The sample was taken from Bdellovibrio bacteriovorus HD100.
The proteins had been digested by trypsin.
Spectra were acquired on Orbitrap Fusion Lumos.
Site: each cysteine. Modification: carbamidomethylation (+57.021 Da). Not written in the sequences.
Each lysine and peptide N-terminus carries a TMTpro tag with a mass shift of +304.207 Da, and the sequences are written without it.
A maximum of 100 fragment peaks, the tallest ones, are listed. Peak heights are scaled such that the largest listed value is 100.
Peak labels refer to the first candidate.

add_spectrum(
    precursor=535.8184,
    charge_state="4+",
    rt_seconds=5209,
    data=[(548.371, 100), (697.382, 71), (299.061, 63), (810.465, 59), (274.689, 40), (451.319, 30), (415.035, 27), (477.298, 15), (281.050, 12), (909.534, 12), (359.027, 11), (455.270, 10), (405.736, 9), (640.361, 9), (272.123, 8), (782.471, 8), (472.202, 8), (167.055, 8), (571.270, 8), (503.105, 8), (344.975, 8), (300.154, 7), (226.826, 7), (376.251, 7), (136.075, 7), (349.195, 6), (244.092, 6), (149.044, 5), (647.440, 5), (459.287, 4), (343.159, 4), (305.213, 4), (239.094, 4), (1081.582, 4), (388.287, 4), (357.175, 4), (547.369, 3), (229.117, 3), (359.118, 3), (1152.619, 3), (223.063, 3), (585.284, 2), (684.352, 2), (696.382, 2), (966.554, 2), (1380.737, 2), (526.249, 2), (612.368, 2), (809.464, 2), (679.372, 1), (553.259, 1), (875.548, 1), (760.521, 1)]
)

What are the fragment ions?
136.075 -> imm Y; 229.117 -> internal LD; 244.092 -> internal GDA; 272.123 -> internal VGD; 274.689 -> y2++; 300.154 -> internal DAL; 305.213 -> tag ion; 343.159 -> internal VGDA; 357.175 -> internal GDAL; 376.251 -> b1+; 451.319 -> y1+; 459.287 -> b2-H2O+; 477.298 -> b2+; 548.371 -> y2+; 612.368 -> a3+; 640.361 -> b3+; 647.440 -> y3+; 679.372 -> b4-H2O+; 697.382 -> b4+; 760.521 -> y4+; 782.471 -> a5+; 810.465 -> b5+; 875.548 -> y5+; 909.534 -> b6+; 966.554 -> b7+; 1081.582 -> b8+; 1152.619 -> b9+; 1380.737 -> b11+

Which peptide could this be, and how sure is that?
ATYGIVGDALDIVPK, probability 0.99